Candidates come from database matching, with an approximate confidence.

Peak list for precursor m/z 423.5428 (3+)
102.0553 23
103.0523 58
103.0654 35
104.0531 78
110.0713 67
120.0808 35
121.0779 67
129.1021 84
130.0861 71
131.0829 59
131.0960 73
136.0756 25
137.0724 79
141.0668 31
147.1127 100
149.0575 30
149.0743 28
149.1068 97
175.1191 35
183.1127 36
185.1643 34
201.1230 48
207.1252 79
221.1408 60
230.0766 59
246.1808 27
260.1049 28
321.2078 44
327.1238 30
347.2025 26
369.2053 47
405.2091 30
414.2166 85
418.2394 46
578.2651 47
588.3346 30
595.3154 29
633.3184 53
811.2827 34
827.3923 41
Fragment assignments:
  110.0713 H immonium
  129.1021 y1-H2O
  130.0861 y1-NH3
  147.1127 y1
  201.1230 a2
  246.1808 y2
  578.2651 y10++
  827.3923 y7
Peptide: LDNVHDDDVVK (confidence 0.90)
Modified residues: none; Monoisotopic mass: 1267.6044 Da; Cleavages seen: 4 of 10; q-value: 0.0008; From protein: Ribulose bisphosphate carboxylase/oxygenase activase, chloroplastic (LOC112290569, A9RES5); Neutral mass: 1267.607 Da; Order not shown by the fragments: D2-V4, H5-V9

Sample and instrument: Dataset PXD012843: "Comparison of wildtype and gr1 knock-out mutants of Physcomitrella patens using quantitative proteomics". Sample origin: Physcomitrium patens. Digestion of the proteins employed trypsin. Acquisition: HCD on Q Exactive.